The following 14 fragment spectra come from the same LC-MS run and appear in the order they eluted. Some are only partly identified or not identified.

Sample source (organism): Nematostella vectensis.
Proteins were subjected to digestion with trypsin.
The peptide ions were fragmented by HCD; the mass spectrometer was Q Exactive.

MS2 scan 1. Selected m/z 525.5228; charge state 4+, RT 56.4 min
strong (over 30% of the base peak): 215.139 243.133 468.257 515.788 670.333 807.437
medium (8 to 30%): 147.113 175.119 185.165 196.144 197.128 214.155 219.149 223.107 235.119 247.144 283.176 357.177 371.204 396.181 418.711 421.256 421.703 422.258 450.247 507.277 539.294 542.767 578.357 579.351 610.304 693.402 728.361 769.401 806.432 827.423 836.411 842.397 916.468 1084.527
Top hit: IENPK(cam)TSQEVFVMAPHSK (prob. 0.65)
Precursor neutral mass: 2098.062 Da
Assigned peaks:
- y1, 147.113
- a2, 215.139
- b2, 243.133
- b3, 357.177
- y3, 371.204
- y4-H2O, 450.247
- y4, 468.257
- y5, 539.294
- b9 2+, 542.767
- y6, 670.333
- internal PK(cam)TSQE, 728.361
- y7, 769.401
- b7, 827.423
- y8, 916.468
- b9, 1084.527

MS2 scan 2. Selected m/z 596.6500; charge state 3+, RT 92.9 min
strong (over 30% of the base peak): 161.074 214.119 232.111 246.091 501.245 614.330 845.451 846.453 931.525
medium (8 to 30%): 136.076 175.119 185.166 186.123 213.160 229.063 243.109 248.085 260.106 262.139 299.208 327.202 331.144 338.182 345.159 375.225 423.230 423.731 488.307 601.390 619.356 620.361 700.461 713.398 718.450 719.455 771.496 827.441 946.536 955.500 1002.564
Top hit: GGVIVANGYQNVIYYR picked at isotope +2 (prob. 0.95)
Explained intensity: 35%; Backbone bonds with an ion: 9 of 15; Precursor neutral mass: 1786.928 Da (M+2 peak)
Assigned peaks:
- imm Y, 136.076
- y1, 175.119
- a3, 186.123
- b3, 214.119
- internal ANG, 243.109
- a4, 299.208
- b4, 327.202
- y2, 338.182
- y3, 501.245
- y4, 614.330
- y5, 713.398
- y6, 827.441
- y7, 955.500

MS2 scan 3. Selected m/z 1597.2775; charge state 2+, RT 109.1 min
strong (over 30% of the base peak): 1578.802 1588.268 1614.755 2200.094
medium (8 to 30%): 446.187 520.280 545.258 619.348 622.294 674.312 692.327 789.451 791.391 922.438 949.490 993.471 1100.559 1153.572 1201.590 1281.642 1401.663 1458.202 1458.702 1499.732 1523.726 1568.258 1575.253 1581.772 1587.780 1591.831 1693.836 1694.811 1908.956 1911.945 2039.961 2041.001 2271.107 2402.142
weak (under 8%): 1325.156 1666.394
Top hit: TSQEVFVMAPHSK(cm)DPSIQGFC(cam)GIVEIMK (prob. 0.50)
Precursor neutral mass: 3192.540 Da
Assigned peaks:
- b4, 446.187
- y4, 520.280
- b5, 545.258
- y5, 619.348
- b6-H2O, 674.312
- b6, 692.327
- y7, 789.451
- b7, 791.391
- b8, 922.438
- y8, 949.490
- b9, 993.471
- y10, 1153.572
- y11, 1281.642
- y23 2+, 1325.156
- b26 2+, 1458.702
- y14, 1578.802
- p-H2O 2+, 1588.268
- y15, 1693.836
- b15-H2O, 1694.811
- b18, 2041.001

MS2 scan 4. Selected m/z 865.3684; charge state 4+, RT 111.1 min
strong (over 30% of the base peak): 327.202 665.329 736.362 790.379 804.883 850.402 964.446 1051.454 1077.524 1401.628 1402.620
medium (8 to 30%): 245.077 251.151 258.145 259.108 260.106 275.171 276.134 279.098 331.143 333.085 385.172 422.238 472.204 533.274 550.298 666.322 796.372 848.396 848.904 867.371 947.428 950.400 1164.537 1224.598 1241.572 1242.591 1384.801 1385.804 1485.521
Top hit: GLC(cam)GDM(ox)NGEQYDEFQSPTGEFLNNADQFQK picked at isotope +3 (prob. 0.85)
Explained intensity: 60%; Backbone bonds with an ion: 13 of 29; Precursor neutral mass: 3457.444 Da (M+3 peak)
Assigned peaks:
- internal DE, 245.077
- y2-NH3, 258.145
- y2, 275.171
- internal FQ, 276.134
- internal YD, 279.098
- b3, 331.143
- internal C(cam)GD, 333.085
- internal PTGE, 385.172
- y3, 422.238
- y4-NH3, 533.274
- y4, 550.298
- y5, 665.329
- y6, 736.362
- y14-NH3 2+, 796.372
- y14 2+, 804.883
- y15 2+, 848.396
- y15 2+ isotope, 848.904
- y7, 850.402
- y8-NH3, 947.428
- y8, 964.446
- y9, 1077.524
- y10, 1224.598
- b13, 1485.521

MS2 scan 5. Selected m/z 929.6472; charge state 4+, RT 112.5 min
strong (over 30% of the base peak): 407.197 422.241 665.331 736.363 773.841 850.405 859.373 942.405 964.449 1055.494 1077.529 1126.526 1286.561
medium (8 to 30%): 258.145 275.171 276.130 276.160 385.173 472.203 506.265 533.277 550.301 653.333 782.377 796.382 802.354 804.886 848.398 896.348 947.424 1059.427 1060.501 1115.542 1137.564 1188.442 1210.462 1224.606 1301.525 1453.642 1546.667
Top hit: LRGLC(triox)GDM(ox)NGEQYDEFQSPTGEFLNNADQFQK (prob. 0.30)
Precursor neutral mass: 3714.560 Da
Assigned peaks:
- y2-NH3, 258.145
- y2, 275.171
- internal PTGE, 385.173
- y3, 422.241
- y4-NH3, 533.277
- y4, 550.301
- y5, 665.331
- y6, 736.363
- y14-NH3 2+, 796.382
- y14 2+, 804.886
- y15 2+, 848.398
- y7, 850.405
- y8-NH3, 947.424
- y8, 964.449
- y9-NH3, 1060.501
- y9, 1077.529
- y10, 1224.606

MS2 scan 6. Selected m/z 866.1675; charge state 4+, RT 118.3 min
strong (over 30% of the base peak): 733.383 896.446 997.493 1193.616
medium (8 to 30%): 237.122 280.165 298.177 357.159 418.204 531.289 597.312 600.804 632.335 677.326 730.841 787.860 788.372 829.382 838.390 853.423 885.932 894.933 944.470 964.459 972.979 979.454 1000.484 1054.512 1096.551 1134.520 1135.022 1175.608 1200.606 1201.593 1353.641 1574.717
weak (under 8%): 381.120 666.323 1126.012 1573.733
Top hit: (ac)-TKHENSVFTVM(ox)ENTLVGYC(cam)PVTYTTLNER (prob. 0.20) / TK(ac)HENSVFTVM(ox)ENTLVGYC(cam)PVTYTTLNER (prob. 0.10)
Precursor neutral mass: 3460.641 Da
Assigned peaks (best match):
- internal PVT-H2O, 280.165
- internal PVT, 298.177
- internal C(cam)PV, 357.159
- internal GYC(cam), 381.120
- y3, 418.204
- y4, 531.289
- y10 2+, 597.312
- y5, 632.335
- y11 2+, 677.326
- y6, 733.383
- y7, 896.446
- b17-H2O 2+, 964.459
- y8, 997.493
- b19-H2O 2+, 1126.012
- b19 2+, 1135.022
- y10-H2O, 1175.608
- y10, 1193.616
- y11, 1353.641
- y13, 1573.733

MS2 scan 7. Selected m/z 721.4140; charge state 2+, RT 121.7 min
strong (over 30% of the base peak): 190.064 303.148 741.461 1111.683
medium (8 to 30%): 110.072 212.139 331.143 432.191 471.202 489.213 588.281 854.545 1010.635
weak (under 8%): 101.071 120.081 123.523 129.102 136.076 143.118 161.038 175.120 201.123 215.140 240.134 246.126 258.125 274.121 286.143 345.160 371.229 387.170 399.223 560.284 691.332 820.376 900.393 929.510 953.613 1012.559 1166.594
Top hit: (cam)-C(cam)ITGVLPTLAALR (prob. 0.60)
Precursor neutral mass: 1440.813 Da
Assigned peaks:
- y1, 175.120
- a1, 190.064
- internal IT, 215.140
- a2, 303.148
- b2, 331.143
- internal ITGV, 371.229
- b3, 432.191
- b4-H2O, 471.202
- b4, 489.213
- a5, 560.284
- b5, 588.281
- y7, 741.461
- y8, 854.545
- y9, 953.613
- y10, 1010.635
- y11, 1111.683

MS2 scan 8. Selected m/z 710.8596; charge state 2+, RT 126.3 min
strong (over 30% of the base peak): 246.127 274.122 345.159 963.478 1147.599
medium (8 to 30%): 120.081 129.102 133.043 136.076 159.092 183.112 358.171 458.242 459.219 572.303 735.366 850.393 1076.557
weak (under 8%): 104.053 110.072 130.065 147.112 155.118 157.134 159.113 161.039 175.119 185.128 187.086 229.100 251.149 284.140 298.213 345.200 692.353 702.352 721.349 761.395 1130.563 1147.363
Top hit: C(cam)LALLDYLTN(-nh3)NK (prob. 0.35) / C(cam)LALLDYLTNN(-nh3)K (prob. 0.35)
Precursor neutral mass: 1419.705 Da
Assigned peaks (best match):
- y1-H2O, 129.102
- a1, 133.043
- imm Y, 136.076
- y1, 147.112
- internal LA-CO, 157.134
- internal LA, 185.128
- a2, 246.127
- b2, 274.122
- internal LAL, 298.213
- b3, 345.159
- y3, 358.171
- b4, 458.242
- y4, 459.219
- y5, 572.303
- p-NH3 2+, 702.352
- y6, 735.366
- y7, 850.393
- y8, 963.478
- y9, 1076.557
- y10-NH3, 1130.563
- y10, 1147.599

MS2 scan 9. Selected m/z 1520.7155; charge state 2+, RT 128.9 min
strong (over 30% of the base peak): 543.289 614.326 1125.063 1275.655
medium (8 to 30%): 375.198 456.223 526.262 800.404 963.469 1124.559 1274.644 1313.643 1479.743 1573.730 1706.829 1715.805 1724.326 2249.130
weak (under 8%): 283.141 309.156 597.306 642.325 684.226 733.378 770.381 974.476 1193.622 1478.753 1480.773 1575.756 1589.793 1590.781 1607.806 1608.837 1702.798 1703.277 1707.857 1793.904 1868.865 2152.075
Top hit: MDATANDAPPNFSVQ(deam)GFPTIYWAPANNK picked at isotope +2 (prob. 0.60) / MDATANDAPPNFSVQGFPTIYWAPANNK picked at isotope +3 (prob. 0.25)
Precursor neutral mass: 3039.416 Da (M+2 peak)
Assigned peaks (best match):
- internal PAN, 283.141
- internal PPN, 309.156
- y3, 375.198
- internal PPNF, 456.223
- y5-NH3, 526.262
- y5, 543.289
- y6-NH3, 597.306
- y6, 614.326
- internal PPNFSV, 642.325
- y7, 800.404
- y8, 963.469
- y20 2+, 1125.063
- y11, 1274.644
- y11 isotope, 1275.655
- y13, 1478.753
- y14-H2O, 1589.793
- y14-NH3, 1590.781
- y14, 1607.806
- y15, 1706.829
- y16, 1793.904
- y19, 2152.075
- y20, 2249.130

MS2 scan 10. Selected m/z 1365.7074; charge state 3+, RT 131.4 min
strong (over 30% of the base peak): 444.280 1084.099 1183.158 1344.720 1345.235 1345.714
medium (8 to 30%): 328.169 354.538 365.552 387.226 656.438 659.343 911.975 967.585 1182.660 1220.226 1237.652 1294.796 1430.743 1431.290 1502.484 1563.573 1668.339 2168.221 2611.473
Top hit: LTMVVDVSC(cam)DIGNPN(deam)NPVPFIENATTPTKPVDVLPLSK picked at isotope +2 (prob. 0.20) / LTMVVDVSC(cam)DIGN(deam)PNNPVPFIENATTPTKPVDVLPLSK picked at isotope +2 (prob. 0.20) / LTMVVDVSC(cam)DIGNPNN(deam)PVPFIENATTPTKPVDVLPLSK picked at isotope +2 (prob. 0.15) / LTMVVDVSC(cam)DIGNPNNPVPFIEN(deam)ATTPTKPVDVLPLSK picked at isotope +2 (prob. 0.05)
Precursor neutral mass: 4094.100 Da (M+2 peak)
Assigned peaks (best match):
- b3-H2O, 328.169
- y4, 444.280
- y6, 656.438
- b6, 659.343
- y9, 967.585
- y20 2+, 1084.099
- y25 2+, 1345.235
- y27 2+, 1430.743
- y31 2+, 1668.339

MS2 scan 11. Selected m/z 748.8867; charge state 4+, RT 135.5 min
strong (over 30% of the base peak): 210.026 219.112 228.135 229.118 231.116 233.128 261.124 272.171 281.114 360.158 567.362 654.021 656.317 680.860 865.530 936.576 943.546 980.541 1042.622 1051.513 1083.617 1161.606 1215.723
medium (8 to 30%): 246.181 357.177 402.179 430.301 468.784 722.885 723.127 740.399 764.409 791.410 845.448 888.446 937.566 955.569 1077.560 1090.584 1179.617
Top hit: MVEVLAEEAH(cam)VVTPMSEFAGQIHAIVK (prob. 0.25) / MVEVLAE(cam)EAHVVTPMSEFAGQIHAIVK (prob. 0.05) / MVEVLAEE(cam)AHVVTPMSEFAGQIHAIVK (prob. 0.05)
Precursor neutral mass: 2991.518 Da
Assigned peaks (best match):
- b2, 231.116
- y2, 246.181
- b3, 360.158
- y4, 430.301
- y9 2+, 468.784
- y5, 567.362
- y14 2+, 764.409
- y23 3+, 845.448
- y8, 865.530
- y9, 936.576
- y10, 1083.617

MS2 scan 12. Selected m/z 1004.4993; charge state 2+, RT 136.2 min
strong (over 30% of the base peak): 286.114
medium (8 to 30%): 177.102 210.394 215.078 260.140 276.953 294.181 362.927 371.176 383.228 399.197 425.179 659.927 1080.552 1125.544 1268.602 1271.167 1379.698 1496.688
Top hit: (carb)-GGGAILDIEYMLNEEGKR (prob. 0.40)
Precursor neutral mass: 2006.984 Da
Assigned peaks:
- b3, 215.078
- b4, 286.114
- b5, 399.197
- y10, 1268.602
- y12, 1496.688

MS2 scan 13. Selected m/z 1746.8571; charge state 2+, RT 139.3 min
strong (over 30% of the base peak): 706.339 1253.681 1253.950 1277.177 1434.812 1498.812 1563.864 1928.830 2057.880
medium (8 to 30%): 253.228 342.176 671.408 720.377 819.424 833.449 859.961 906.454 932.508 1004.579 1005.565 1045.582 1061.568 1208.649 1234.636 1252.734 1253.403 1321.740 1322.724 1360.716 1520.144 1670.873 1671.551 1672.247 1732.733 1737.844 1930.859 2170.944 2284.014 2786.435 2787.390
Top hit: LLKEGYEVLYLIEPVDEYC(cam)MQSLPEFEGK picked at isotope +1 (prob. 0.90)
Explained intensity: 48%; Backbone bonds with an ion: 11 of 28; Precursor neutral mass: 3491.700 Da (M+1 peak)
Assigned peaks:
- y6, 706.339
- y7, 819.424
- b7, 833.449
- y8, 906.454
- b8, 932.508
- b9, 1045.582
- b10, 1208.649
- b11, 1321.740
- b12, 1434.812
- b13, 1563.864
- y14, 1732.733
- p-NH3 2+, 1737.844
- y16, 1928.830
- y17, 2057.880
- y18, 2170.944
- y19, 2284.014

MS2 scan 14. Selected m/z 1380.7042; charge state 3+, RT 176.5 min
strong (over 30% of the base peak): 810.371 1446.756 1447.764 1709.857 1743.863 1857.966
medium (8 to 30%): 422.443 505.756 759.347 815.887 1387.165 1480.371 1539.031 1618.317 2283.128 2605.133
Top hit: SHIGDADYIAAFQQILLPIAYEFDPDIVLVSAGFDSAR picked at isotope +2 (prob. 0.60)
Precursor neutral mass: 4139.091 Da (M+2 peak)
Assigned peaks:
- b14 2+, 759.347
- y8, 810.371
- b15 2+, 815.887
- y14, 1446.756
- y14 isotope, 1447.764
- b16, 1743.863